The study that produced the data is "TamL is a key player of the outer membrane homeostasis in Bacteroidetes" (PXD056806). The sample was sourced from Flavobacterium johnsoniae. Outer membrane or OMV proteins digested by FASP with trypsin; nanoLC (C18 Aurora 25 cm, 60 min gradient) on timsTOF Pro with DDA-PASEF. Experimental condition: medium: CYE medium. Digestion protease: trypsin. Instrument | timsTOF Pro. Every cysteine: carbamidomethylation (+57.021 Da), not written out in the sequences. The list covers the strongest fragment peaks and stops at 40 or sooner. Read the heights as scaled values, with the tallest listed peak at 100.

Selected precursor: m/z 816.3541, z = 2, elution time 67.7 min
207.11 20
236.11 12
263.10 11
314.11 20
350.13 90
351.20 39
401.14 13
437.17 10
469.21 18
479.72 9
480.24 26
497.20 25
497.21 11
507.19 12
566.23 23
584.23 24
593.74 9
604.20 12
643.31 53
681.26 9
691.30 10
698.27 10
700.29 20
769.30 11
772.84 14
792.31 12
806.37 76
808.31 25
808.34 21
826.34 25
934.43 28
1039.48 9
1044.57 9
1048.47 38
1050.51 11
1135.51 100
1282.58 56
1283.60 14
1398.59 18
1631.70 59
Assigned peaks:
- y(3), 351.20
- y(4), 480.24
- y(5), 643.31
- y(6), 806.37
- y(7), 934.43
- y(8), 1048.47
- y(9), 1135.51
- y(10), 1282.58
- y(12)(2+), 772.84
- b(3), 350.13
- b(4), 497.20
- b(5), 584.23
- b(6), 698.27
- b(7), 826.34
- b(5)-H2O, 566.23
- b(6)-NH3, 681.26
- b(7)-H2O, 808.31
- a(2), 207.11
- a(4), 469.21
- prec, 1631.70
- internal-FD, 263.10
Sequences that fit:
- SFDFSNQYYEFGK - 99%
Modified residues: none
Elemental formula: C77H98N16O24
Calculated monoisotopic mass: 1630.6940 Da
Precursor mass error: -0.2 ppm
Share of listed intensity explained: 76%
Cleavages seen: 9 of 12
Measured neutral mass: 1630.694 Da
Residues the ladder does not order: F2-D3, F11-K13